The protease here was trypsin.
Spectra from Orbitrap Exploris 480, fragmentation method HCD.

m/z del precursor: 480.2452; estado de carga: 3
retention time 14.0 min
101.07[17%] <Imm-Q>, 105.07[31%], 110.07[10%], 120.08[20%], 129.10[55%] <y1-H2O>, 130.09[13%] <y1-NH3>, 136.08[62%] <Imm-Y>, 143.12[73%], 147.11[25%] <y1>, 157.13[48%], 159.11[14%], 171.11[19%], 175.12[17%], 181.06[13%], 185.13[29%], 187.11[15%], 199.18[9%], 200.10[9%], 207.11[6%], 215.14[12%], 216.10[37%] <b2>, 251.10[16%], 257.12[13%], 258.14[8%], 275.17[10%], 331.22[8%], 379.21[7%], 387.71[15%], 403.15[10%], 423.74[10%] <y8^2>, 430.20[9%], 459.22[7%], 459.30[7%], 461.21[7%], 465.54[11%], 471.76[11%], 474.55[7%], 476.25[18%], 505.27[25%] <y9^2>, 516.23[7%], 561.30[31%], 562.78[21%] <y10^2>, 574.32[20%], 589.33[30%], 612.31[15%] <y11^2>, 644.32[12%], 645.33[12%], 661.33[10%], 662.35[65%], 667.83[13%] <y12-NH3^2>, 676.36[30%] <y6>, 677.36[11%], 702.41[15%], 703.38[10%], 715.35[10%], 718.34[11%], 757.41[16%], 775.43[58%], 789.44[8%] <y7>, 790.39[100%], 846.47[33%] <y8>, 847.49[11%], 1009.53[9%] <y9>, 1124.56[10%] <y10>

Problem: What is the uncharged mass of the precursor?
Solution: M = (m/z − 1.00728) × 3 = 1437.714 Da.

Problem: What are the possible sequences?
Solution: SQVDYGLDAQKSK
Assignment confidence: high, 99%

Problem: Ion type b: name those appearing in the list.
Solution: b2.

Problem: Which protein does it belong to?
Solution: Zinc-dependent metalloprotease (Celly_0681, F0RBB3, Cellulophaga lytica), residues 272 to 284.

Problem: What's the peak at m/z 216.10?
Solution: Assignment for m/z 216.10: b2, i.e. the first 2 residues (SQ), charge 1+.

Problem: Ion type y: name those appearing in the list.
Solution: y1, y6, y7, y8, y9, y10 and y11.